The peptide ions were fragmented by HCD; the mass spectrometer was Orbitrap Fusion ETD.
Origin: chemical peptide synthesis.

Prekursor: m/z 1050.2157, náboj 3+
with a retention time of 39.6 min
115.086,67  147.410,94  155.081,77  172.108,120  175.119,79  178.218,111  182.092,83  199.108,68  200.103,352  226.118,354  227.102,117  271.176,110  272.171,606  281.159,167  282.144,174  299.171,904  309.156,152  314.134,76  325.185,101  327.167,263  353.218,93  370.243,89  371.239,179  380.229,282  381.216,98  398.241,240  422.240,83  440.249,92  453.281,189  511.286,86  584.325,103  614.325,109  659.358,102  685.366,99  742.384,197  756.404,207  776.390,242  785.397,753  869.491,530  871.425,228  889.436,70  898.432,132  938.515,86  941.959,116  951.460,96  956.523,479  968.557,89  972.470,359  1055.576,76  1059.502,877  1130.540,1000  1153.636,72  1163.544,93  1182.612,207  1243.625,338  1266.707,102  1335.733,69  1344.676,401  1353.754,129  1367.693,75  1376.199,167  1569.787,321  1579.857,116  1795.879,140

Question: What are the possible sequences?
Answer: QAVVPLNKMTAISPEPQTLASTEQNEVPR, 0.99

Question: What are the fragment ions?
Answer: 175.119 is y1 +R | 272.171 is y2 +P | 371.239 is y3 +V | 614.325 is y5 +NE | 742.384 is y6 +Q | 871.425 is y7 +E | 972.470 is y8 +T | 1059.502 is y9 +S | 1130.540 is y10 +A | 1243.625 is y11 +L | 1344.676 is y12 +T | 1569.787 is y14 +PQ | 785.397 is y14 2+ | 1795.879 is y16 +PE | 941.959 is y17 2+ +S | 1376.199 is y25 2+ | 200.103 is b2 +QA | 299.171 is b3 +V | 398.241 is b4 +V | 1153.636 is b11 | 1353.754 is b13 +IS | 1579.857 is b15 +PE | 776.390 is y14-H2O 2+ | 889.436 is y16-H2O 2+ | 1367.693 is y25-NH3 2+ | 182.092 is b2-H2O | 281.159 is b3-H2O | 282.144 is b3-NH3 | 380.229 is b4-H2O | 381.216 is b4-NH3 | 1335.733 is b13-H2O | 172.108 is a2 | 271.176 is a3 | 370.243 is a4 | 199.108 is internal-PE-CO | 226.118 is internal-PQ | 227.102 is internal-PE | 309.156 is internal-PQT-H2O | 314.134 is internal-SPE | 325.185 is internal-PLN | 327.167 is internal-PQT | 440.249 is internal-PQTL | 453.281 is internal-PLNK | 511.286 is internal-PQTLA | 584.325 is internal-PLNKM | 685.366 is internal-PLNKMT